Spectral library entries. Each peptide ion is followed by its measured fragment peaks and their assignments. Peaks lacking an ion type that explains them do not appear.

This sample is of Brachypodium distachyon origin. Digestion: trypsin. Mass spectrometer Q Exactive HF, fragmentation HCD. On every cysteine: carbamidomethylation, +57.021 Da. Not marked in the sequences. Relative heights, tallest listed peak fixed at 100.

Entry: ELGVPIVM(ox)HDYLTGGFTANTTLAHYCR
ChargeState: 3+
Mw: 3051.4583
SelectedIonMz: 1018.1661
msms:
  110.072: 11  # imm(H)
  120.081: 15  # imm(F)
  175.121: 15  # y1
  215.139: 50  # a2
  225.123: 65  # b2-H2O
  243.134: 39  # b2
  282.145: 25  # b3-H2O
  300.155: 100  # b3
  335.147: 16  # y2
  381.214: 12  # b4-H2O
  498.216: 39  # y3
  635.271: 44  # y4
  706.307: 45  # y5
  709.330: 16  # internal PIVM(ox)HD
  819.392: 24  # y6
  920.445: 30  # y7
  1021.488: 26  # y8
  1135.535: 36  # y9
  1206.572: 25  # y10
  1307.624: 23  # y11
  1327.628: 33  # y23++
  1568.699: 12  # y14
  1669.774: 16  # y15
Probability: 99%

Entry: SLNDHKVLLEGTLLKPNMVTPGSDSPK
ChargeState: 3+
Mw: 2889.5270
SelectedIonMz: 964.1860
msms:
  110.072: 6  # imm(H)
  129.102: 50  # y1-H2O
  130.086: 4  # y1-NH3
  147.113: 6  # y1
  173.129: 9  # a2
  201.124: 5  # b2
  226.156: 4  # y2-H2O
  242.187: 13  # internal LK
  244.165: 21  # y2
  331.198: 16  # y3
  343.143: 5  # internal PNM
  539.257: 8  # a5
  567.250: 8  # b5
  615.292: 7  # y12++
  645.346: 10  # b12-H2O++
  654.350: 11  # b12++
  679.343: 12  # y13++
  687.331: 40  # y7
  695.348: 12  # b6
  701.891: 15  # b13-H2O++
  710.895: 12  # b13++
  767.436: 11  # b14++
  776.401: 4  # b7-H2O
  788.378: 19  # y8
  794.411: 11  # b7
  831.488: 8  # b15++
  887.443: 8  # y9
  907.509: 10  # b8
  958.177: 5  # precursor-H2O+++
  958.511: 12  # precursor-NH3+++
  1018.492: 6  # y10
  1020.590: 10  # b9
  1049.062: 5  # y20++
  1049.569: 7  # y20++ isotope
  1098.590: 6  # y21++
  1102.588: 4  # b20++
  1132.532: 6  # y11
  1149.625: 8  # b10
  1162.637: 4  # y22++
  1212.561: 5  # y12-NH3
  1229.585: 100  # y12
  1307.690: 5  # b12
  1357.668: 8  # y13
  1420.786: 8  # b13
  1470.733: 5  # y14
  1533.865: 14  # b14
Probability: 99%

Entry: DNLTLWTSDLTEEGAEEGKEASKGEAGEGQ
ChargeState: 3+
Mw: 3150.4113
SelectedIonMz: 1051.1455
msms:
  159.091: 10  # imm(W)
  187.145: 6  # internal LT-CO
  197.129: 7  # internal LT-H2O
  202.082: 6  # a2
  204.098: 6  # y2
  212.066: 10  # b2-H2O
  213.051: 6  # b2-NH3
  215.139: 10  # internal LT
  230.077: 100  # b2
  315.166: 10  # a3
  343.160: 35  # b3
  426.198: 70  # b4-H2O
  444.210: 30  # b4
  461.198: 13  # y5
  539.282: 34  # b5-H2O
  557.295: 10  # b5
  647.265: 11  # y7
  726.350: 6  # b6-NH3
  743.375: 7  # b6
  775.357: 7  # y8
  844.403: 5  # b7
  862.392: 9  # y9
  933.427: 10  # y10
  996.947: 7  # y20++
  1053.480: 8  # y21++
  1062.461: 7  # y11
  1110.983: 6  # y22++
  1154.516: 17  # y23++
  1196.017: 5  # y24-H2O++
  1196.525: 9  # y24-NH3++
  1205.037: 26  # y24++
  1247.584: 13  # y13
  1289.054: 6  # y25-H2O++
  1298.068: 38  # y25++
  1354.608: 12  # y26++
  1376.630: 8  # y14
  1505.656: 6  # y15
  1633.725: 12  # y17
  1646.743: 7  # b15
  1762.790: 9  # y18
Probability: 99%

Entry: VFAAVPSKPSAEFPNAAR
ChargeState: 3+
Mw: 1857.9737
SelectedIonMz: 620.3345
msms:
  120.081: 100  # imm(F)
  175.119: 10  # y1
  219.149: 86  # a2
  242.149: 15  # internal AAV
  247.144: 59  # b2
  290.151: 26  # internal FAA
  313.187: 67  # internal PSK
  318.181: 48  # b3
  361.224: 15  # a4
  389.218: 32  # b4
  412.255: 6  # internal VPSK
  528.297: 22  # y5
  675.358: 19  # y6
  686.354: 27  # y13++
  735.895: 8  # y14++
  962.464: 6  # y9
  1059.523: 98  # y10
  1371.686: 16  # y13
Probability: 99%

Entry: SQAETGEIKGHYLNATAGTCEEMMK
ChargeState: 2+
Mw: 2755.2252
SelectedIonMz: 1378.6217
msms:
  129.102: 24  # y1-H2O
  147.113: 16  # y1
  216.098: 58  # b2
  278.153: 23  # y2
  287.134: 37  # b3
  288.119: 14  # internal ETG
  401.203: 14  # internal TGEI
  409.193: 54  # y3
  416.177: 24  # b4
  419.123: 17  # internal CEE
  517.222: 16  # b5
  538.236: 55  # y4
  667.277: 36  # y5
  685.282: 27  # b7-H2O
  686.269: 14  # b7-NH3
  703.288: 42  # b7
  798.356: 20  # b8-H2O
  816.377: 31  # b8
  827.311: 38  # y6
  985.372: 68  # y8
  1001.497: 31  # b10
  1056.417: 41  # y9
  1138.548: 46  # b11
  1157.464: 41  # y10
  1228.501: 100  # y11
  1301.623: 29  # b12
  1342.531: 25  # y12
  1370.119: 43  # precursor-NH3++
  1414.695: 55  # b13
  1528.733: 13  # b14
  1599.773: 12  # b15
  1618.676: 15  # y14
  1812.751: 26  # y16
  1940.865: 12  # y17
Probability: 99%